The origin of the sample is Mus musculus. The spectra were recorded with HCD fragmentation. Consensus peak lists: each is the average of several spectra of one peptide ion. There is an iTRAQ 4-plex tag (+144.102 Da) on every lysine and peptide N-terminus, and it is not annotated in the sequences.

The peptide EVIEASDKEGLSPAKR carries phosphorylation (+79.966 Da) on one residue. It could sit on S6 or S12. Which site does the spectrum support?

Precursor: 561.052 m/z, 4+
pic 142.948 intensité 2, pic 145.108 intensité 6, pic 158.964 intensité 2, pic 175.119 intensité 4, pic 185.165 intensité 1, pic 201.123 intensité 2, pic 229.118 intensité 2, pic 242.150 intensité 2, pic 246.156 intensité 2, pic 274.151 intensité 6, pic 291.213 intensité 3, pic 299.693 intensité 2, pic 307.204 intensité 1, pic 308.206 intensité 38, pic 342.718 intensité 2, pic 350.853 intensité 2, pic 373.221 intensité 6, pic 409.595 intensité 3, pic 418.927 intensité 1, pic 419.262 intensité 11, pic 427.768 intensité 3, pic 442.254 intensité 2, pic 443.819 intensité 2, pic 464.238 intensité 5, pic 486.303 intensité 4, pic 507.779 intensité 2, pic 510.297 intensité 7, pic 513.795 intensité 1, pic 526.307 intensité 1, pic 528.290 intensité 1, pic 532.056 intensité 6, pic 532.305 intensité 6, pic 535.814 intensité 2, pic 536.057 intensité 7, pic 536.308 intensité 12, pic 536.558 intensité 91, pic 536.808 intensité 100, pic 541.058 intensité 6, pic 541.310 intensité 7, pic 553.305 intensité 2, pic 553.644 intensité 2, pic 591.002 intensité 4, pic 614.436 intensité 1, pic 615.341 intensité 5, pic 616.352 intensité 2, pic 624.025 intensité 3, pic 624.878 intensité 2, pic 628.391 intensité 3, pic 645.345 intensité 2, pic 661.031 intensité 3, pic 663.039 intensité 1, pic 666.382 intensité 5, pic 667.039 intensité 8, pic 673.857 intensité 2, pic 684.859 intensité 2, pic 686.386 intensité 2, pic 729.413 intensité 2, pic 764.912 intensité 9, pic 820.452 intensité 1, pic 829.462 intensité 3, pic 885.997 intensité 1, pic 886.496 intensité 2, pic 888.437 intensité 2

The residue carrying it is S12: EVIEASDKEGLS(+79.97)PAKR. The ions b9++ at 645.345, b10++ at 673.857 and b7 at 888.437 fit S12 and not S6.

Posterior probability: 99%
Identified fragments:
145.108	whole tag
175.119	y1
246.156	a1
274.151	b1
299.693	y4-NH3++
308.206	y4++
342.718	y5-H3PO4++
373.221	b2
427.768	y7-H3PO4++
486.303	b3
536.558	prec-H3PO4++++
536.808	prec-H3PO4++++ M+1
615.341	b4
616.352	b4 M+1
628.391	y9-H3PO4++
645.345	b9++
673.857	b10++
686.386	b5
729.413	y11-H3PO4++
764.912	b12-H3PO4++
829.462	y13-H3PO4++
885.997	y14-H3PO4++
886.496	y14-H3PO4++ M+1
888.437	b7